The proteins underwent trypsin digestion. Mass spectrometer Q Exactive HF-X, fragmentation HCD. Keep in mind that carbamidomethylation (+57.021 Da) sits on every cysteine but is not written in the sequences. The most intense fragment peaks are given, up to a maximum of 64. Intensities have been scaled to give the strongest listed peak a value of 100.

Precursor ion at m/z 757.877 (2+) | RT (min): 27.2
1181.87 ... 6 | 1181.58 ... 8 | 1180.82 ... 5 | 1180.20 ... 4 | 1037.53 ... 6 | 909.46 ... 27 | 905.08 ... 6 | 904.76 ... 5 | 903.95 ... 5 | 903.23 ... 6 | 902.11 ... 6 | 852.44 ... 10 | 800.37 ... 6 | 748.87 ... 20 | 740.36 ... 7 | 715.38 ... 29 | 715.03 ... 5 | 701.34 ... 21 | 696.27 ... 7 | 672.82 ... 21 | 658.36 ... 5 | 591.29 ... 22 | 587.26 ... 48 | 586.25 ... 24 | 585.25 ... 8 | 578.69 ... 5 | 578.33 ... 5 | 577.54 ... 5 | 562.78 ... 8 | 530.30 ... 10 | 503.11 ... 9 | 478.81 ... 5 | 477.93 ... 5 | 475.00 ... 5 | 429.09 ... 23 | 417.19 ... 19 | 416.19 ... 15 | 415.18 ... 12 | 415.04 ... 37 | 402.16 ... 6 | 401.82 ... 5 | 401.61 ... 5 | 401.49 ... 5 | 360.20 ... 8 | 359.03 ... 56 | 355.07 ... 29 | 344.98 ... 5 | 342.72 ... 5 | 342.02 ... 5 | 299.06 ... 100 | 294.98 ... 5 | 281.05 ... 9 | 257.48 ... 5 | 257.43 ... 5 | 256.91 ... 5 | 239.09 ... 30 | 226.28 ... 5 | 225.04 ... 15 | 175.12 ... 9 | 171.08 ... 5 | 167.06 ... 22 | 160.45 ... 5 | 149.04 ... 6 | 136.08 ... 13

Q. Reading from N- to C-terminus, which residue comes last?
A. Arginine, symbol R.

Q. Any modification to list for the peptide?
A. Negative.

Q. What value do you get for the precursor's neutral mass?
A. Take the m/z, subtract 1.00728, multiply what remains by 2, and you get 1513.739 Da.

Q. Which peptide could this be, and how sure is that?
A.
1) IGYGSQGHGQGLNAR - 0.99

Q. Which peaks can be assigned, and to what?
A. [(715.38, "y7"), (909.46, "y9"), (591.29, "y12²⁺"), (701.34, "y14²⁺"), (672.82, "y13²⁺"), (748.87, "parent-H2O²⁺"), (136.08, "imm. Y"), (530.30, "y5"), (852.44, "y8"), (175.12, "y1"), (360.20, "y3"), (562.78, "y11²⁺"), (1181.58, "y12"), (1037.53, "y10"), (800.37, "b8"), (658.36, "y6")]

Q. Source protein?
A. Ketol-acid reductoisomerase, mitochondrial (A0A0F7SK34), residues 85 to 99.